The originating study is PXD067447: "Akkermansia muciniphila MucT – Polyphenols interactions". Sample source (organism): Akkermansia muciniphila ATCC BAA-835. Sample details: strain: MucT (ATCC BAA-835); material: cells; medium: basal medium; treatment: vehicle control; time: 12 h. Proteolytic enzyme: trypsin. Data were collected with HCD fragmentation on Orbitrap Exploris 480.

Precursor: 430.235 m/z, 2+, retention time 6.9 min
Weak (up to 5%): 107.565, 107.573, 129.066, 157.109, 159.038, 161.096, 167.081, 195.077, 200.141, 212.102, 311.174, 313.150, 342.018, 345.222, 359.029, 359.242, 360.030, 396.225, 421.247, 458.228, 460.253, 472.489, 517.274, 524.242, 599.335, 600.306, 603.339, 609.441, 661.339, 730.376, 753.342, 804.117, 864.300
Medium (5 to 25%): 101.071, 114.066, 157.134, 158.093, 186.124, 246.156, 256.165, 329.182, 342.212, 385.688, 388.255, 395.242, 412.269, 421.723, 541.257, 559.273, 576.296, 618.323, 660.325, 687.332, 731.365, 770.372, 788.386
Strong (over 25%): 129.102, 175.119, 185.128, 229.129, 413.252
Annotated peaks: y(1) 175.119, y(2) 246.156, y(3) 345.222, y(4) 460.253, y(6) 660.325, y(7) 731.365, b(2) 200.141, y(1)-H2O 157.109, y(1)-NH3 158.093, y(2)-NH3 229.129, precursor-NH3^2+ 421.723
Interpretation: KAAEDVAR (99%)
Modifications: none; Calculated mass: 858.4559 Da; Intensity explained: 38%; Backbone bonds with an ion: 6 of 7; From protein: Polynucleotide adenylyltransferase/metal dependent phosphohydrolase (Amuc_1636, B2UM12); Precursor neutral mass: 858.455 Da; Order taken from the database: A3-E4